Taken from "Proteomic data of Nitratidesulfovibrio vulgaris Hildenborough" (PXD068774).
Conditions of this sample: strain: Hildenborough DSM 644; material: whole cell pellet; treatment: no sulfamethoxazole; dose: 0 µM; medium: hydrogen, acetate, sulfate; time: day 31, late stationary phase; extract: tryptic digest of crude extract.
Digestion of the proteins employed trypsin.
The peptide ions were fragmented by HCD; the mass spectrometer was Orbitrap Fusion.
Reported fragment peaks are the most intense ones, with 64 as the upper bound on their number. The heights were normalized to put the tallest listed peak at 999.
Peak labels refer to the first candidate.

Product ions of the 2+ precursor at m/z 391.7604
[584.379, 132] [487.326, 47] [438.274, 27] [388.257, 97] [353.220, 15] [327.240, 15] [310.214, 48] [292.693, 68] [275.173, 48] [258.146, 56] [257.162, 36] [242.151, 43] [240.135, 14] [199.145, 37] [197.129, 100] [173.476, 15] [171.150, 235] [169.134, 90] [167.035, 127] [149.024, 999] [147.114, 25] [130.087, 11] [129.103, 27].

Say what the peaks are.
y1 +K	147.114
y2 +Q	275.173
y3 +L	388.257
y4 +V	487.326
y5 +P	584.379
y5++	292.693
b2 +VV	199.145
y1-H2O	129.103
y1-NH3	130.087
y2-H2O	257.162
y2-NH3	258.146
a2	171.150
int PVL	310.214
int PVLQ	438.274

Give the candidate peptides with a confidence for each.
VVPVLQK, probability 0.99

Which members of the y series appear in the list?
y1, y2, y3, y4 and y5.

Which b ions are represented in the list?
b2.

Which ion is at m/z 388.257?
m/z 388.257: y3, the last 3 residues (LQK), charge 1+.